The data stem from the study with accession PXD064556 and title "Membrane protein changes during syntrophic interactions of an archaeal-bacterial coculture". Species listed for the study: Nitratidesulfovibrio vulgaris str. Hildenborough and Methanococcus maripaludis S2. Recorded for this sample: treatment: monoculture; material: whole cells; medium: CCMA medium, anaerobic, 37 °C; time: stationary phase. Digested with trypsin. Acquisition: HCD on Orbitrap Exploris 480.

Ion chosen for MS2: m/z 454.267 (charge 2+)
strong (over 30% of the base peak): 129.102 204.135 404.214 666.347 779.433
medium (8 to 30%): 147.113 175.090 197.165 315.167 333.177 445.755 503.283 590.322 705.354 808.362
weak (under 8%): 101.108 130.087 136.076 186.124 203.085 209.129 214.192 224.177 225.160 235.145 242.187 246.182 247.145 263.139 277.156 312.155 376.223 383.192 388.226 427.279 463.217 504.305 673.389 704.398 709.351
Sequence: KLYVAEGK
Confidence in the match: 0.99
Chemical formula: C42H70N10O12 | Cleavages seen: 7 of 7 | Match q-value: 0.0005
What each peak is:
mz,ion
101.108,a1
129.102,y1-18
130.087,y1-17
136.076,imm. Y
147.113,y1
186.124,y2-18
204.135,y2
214.192,a2
224.177,b2-18
225.160,b2-17
235.145,internal YV-28
242.187,b2
263.139,internal YV
277.156,internal LY
315.167,y3-18
333.177,y3
376.223,internal LYV
388.226,b3-17
404.214,y4
445.755,parent-17^2+
463.217,internal YVAE
503.283,y5
666.347,y6
704.398,b6
779.433,y7